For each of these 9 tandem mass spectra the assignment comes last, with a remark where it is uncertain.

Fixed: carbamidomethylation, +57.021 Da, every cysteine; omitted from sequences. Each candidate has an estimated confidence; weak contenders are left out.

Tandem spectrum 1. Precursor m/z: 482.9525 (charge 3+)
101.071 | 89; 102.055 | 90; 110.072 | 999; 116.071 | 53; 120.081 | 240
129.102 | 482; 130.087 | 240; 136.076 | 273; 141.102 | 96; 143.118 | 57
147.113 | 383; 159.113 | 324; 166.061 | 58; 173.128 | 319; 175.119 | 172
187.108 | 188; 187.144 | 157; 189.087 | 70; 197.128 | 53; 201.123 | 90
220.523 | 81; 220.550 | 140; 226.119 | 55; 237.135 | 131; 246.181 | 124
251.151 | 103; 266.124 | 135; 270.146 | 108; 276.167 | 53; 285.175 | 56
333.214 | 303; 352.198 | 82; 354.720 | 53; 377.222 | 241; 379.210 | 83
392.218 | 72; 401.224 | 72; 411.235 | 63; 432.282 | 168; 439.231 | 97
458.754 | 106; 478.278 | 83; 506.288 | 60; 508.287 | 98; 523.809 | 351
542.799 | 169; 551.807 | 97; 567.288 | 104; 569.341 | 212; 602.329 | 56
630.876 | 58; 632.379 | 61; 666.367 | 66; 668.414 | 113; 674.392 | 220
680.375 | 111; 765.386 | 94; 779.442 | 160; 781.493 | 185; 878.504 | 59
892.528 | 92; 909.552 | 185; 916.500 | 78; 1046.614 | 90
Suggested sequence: VSTLHQLVHVSVK, probability 99%
Modified residues: none
Monoisotopic mass: 1445.8354 Da
Backbone bonds with an ion: 11 of 12
Observed mass: 1445.836 Da
Order not shown by the fragments: T3-L4
Peak assignments: [(101.07, "imm. Q"), (110.07, "imm. H"), (129.10, "y1-H2O"), (130.09, "y1-NH3"), (147.11, "y1"), (159.11, "a2"), (187.11, "b2"), (189.09, "ST internal"), (237.14, "VH internal"), (246.18, "y2"), (251.15, "LH internal"), (266.12, "HQ internal"), (270.15, "b3-H2O"), (276.17, "y5-H2O(2+)"), (285.18, "y5(2+)"), (333.21, "y3"), (352.20, "TLH internal"), (379.21, "LHQ internal"), (432.28, "y4"), (439.23, "STLH internal"), (478.28, "HQLV internal"), (508.29, "b9(2+)"), (523.81, "y9(2+)"), (569.34, "y5"), (630.88, "y11(2+)"), (668.41, "y6"), (674.39, "y12(2+)"), (779.44, "b7"), (781.49, "y7"), (878.50, "b8"), (892.53, "y8-NH3"), (909.55, "y8"), (1046.61, "y9")]

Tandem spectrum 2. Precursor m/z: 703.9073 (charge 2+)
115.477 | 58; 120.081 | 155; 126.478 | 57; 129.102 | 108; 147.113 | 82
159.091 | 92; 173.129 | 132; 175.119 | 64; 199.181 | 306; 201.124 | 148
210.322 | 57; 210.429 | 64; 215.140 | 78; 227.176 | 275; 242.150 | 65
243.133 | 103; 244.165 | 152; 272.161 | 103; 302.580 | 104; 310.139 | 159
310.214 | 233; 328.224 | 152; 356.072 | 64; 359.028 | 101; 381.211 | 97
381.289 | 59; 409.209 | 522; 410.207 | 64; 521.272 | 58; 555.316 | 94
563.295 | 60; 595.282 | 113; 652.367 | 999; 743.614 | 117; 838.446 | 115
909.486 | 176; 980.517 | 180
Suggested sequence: ILTVAAWPPDVPK, probability 99%
Modified residues: none
Monoisotopic mass: 1405.7969 Da
Backbone bonds with an ion: 9 of 12
Observed mass: 1405.800 Da
Order not shown by the fragments: P9-V11
Peak assignments: [(129.10, "y1-H2O"), (147.11, "y1"), (159.09, "imm. W"), (173.13, "TV-CO internal"), (199.18, "a2"), (201.12, "TV internal"), (215.14, "LT internal"), (227.18, "b2"), (242.15, "VAA internal"), (244.17, "y2"), (272.16, "TVA internal"), (310.14, "PPD internal"), (310.21, "b3-H2O"), (328.22, "b3"), (409.21, "PPDV internal"), (555.32, "y5"), (652.37, "y6"), (838.45, "y7"), (909.49, "y8"), (980.52, "y9")]

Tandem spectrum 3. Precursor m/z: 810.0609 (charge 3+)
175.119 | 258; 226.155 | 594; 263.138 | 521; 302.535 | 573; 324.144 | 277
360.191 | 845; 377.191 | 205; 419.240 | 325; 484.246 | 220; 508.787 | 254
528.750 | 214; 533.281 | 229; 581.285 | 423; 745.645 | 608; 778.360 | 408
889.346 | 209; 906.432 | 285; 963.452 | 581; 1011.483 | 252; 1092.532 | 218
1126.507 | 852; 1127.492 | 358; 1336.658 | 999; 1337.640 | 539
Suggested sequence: (pyro)-QFPGVGTVHWPIYGQNMNPFR, probability 90%
Modified residues: cyclisation to pyroglutamate on the N-terminus
Monoisotopic mass: 2427.1583 Da
Backbone bonds with an ion: 8 of 20
Observed mass: 2427.161 Da
Order not shown by the fragments: Q1-H9, P11-I12, G14-Q15, N16-M17, P19-F20
Peak assignments: [(175.12, "y1"), (324.14, "HW internal"), (419.24, "y3"), (533.28, "y4"), (778.36, "y6"), (906.43, "b9"), (963.45, "y8"), (1092.53, "b10"), (1126.51, "y9"), (1336.66, "y11")]

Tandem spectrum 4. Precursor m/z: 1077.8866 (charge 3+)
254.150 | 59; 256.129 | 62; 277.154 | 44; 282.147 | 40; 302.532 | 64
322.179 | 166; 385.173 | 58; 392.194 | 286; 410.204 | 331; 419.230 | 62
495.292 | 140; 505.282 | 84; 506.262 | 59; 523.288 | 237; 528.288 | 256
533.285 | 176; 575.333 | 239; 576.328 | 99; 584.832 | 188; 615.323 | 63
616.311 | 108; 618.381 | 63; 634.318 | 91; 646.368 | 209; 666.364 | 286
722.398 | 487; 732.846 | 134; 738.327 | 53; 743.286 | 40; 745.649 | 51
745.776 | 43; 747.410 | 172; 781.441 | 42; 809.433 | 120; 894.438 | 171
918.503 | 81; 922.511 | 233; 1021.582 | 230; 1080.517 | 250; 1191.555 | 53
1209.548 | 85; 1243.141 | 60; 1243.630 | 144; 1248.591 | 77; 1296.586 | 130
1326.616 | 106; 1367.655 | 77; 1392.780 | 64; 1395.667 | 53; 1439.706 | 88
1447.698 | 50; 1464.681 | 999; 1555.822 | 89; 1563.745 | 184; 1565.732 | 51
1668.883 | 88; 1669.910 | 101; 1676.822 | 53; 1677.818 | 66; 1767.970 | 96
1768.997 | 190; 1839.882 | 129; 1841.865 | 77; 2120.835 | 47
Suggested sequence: (pyro)-QLPPSQIPGLQHIYIVPASEGEGDFPGVFR, probability 99%
Modified residues: cyclisation to pyroglutamate on the N-terminus
Monoisotopic mass: 3230.6400 Da
Backbone bonds with an ion: 15 of 29
Observed mass: 3230.638 Da
Order not shown by the fragments: Q1-P3, P8-I13, P17-A18, G21-E22, G23-D24, P26-R30
Peak assignments: [(254.15, "PGV internal"), (256.13, "PAS internal"), (277.15, "IY internal"), (282.15, "PPS internal"), (322.18, "b3"), (385.17, "PASE internal"), (410.20, "y7-H2O(2+)"), (419.23, "b4"), (506.26, "b5"), (523.29, "PPSQI internal"), (533.29, "PGLQH internal"), (575.33, "y5"), (616.31, "b6-H2O"), (634.32, "b6"), (646.37, "PGLQHI internal"), (722.40, "y6"), (732.85, "y14(2+)"), (747.41, "b7"), (894.44, "y8"), (1080.52, "y10"), (1191.56, "y11-H2O"), (1209.55, "y11"), (1243.14, "y23(2+)"), (1296.59, "y12"), (1392.78, "b13"), (1464.68, "y14"), (1555.82, "b14"), (1563.75, "y15"), (1668.88, "b15"), (1676.82, "y16"), (1677.82, "y16 13C"), (1767.97, "b16"), (1839.88, "y17")]

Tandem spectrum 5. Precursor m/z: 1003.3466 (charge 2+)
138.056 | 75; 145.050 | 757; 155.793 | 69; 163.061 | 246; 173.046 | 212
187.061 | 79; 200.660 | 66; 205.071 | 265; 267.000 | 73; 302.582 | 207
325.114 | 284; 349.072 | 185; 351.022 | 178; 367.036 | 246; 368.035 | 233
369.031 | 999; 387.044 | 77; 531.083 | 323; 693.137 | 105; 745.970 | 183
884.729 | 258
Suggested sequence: no reliable match
Observed mass: 2004.679 Da

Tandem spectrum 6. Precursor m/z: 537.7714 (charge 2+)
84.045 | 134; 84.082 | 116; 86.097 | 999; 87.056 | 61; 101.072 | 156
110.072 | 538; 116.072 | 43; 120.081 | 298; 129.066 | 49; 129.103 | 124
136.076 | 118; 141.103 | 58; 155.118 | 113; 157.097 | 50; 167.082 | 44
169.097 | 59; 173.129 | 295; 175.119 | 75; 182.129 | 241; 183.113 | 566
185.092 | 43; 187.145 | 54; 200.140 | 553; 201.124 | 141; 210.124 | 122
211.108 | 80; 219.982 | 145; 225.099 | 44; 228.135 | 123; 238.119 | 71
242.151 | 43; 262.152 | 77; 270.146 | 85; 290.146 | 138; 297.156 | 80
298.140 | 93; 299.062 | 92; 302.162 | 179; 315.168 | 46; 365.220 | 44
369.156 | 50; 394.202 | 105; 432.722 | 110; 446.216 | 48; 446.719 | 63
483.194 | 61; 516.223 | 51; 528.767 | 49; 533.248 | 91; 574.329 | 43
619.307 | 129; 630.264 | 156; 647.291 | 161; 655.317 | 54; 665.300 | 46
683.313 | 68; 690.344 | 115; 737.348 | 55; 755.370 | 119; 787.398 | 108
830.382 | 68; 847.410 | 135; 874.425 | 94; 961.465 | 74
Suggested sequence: unidentified
Observed mass: 1073.528 Da

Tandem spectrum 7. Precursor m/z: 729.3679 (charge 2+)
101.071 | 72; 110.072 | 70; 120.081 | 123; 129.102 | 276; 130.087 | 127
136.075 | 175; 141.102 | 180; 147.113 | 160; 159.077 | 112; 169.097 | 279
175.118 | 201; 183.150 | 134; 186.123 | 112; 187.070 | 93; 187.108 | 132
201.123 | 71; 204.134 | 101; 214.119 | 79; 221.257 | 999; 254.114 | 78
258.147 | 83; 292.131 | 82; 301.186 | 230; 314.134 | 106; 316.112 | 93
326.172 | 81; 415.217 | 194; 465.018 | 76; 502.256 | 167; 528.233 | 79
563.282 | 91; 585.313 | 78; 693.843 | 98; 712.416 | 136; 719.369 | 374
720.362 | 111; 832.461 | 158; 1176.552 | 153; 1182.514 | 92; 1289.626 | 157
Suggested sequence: APLDNDIGVSEATR, probability 95%
Modified residues: none
Monoisotopic mass: 1456.7158 Da
Backbone bonds with an ion: 7 of 13
Observed mass: 1456.721 Da
Order not shown by the fragments: D4-D6, G8-V9, S10-T13
Peak assignments: [(141.10, "a2"), (169.10, "b2"), (175.12, "y1"), (326.17, "PLD internal"), (563.28, "y5"), (693.84, "y13(2+)"), (719.37, "y7"), (720.36, "prec-H2O(2+)"), (832.46, "y8"), (1176.55, "y11"), (1289.63, "y12")]

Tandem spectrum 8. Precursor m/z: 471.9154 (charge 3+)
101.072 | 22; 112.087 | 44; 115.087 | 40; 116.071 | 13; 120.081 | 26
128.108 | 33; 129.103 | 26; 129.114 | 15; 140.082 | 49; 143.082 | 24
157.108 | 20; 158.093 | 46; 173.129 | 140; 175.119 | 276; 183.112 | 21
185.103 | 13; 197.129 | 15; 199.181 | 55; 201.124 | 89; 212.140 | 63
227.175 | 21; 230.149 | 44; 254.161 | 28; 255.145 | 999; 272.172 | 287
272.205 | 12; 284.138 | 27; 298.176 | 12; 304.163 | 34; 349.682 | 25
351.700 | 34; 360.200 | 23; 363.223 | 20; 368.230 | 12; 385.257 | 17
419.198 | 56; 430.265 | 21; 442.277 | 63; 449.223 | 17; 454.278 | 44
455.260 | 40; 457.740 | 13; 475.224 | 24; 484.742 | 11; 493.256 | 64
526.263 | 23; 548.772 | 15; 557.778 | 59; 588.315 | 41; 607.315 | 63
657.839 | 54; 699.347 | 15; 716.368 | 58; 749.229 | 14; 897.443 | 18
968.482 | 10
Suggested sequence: not identified
Observed mass: 1412.724 Da

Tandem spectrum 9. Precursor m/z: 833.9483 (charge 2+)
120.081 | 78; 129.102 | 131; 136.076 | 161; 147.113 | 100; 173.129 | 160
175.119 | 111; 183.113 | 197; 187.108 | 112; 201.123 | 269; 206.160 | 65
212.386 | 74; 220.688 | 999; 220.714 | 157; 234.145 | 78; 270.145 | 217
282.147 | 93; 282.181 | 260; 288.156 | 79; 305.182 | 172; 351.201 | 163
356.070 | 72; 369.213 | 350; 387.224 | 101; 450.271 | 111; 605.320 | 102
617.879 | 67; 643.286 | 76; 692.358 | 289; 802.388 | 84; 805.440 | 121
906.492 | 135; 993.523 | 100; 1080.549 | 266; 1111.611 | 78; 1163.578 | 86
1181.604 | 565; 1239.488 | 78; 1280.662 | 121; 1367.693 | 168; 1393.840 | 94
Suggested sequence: unknown
Observed mass: 1665.882 Da

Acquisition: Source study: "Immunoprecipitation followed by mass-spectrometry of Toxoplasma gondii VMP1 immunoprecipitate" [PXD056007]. Species of origin: Toxoplasma gondii RH. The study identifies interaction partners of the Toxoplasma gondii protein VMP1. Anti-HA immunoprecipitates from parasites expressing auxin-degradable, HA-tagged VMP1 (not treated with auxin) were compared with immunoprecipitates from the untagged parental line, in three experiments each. The sample: strain: RH TIR1; material: tachyzoites grown in human foreskin fibroblasts; genotype: VMP1 auxin-inducible degron, HA-tagged; treatment: no auxin (IAA); time: 48 h post-infection; extract: anti-HA immunoprecipitate. Proteolysis: trypsin. Spectra were acquired by HCD fragmentation; the instrument was Q Exactive HF.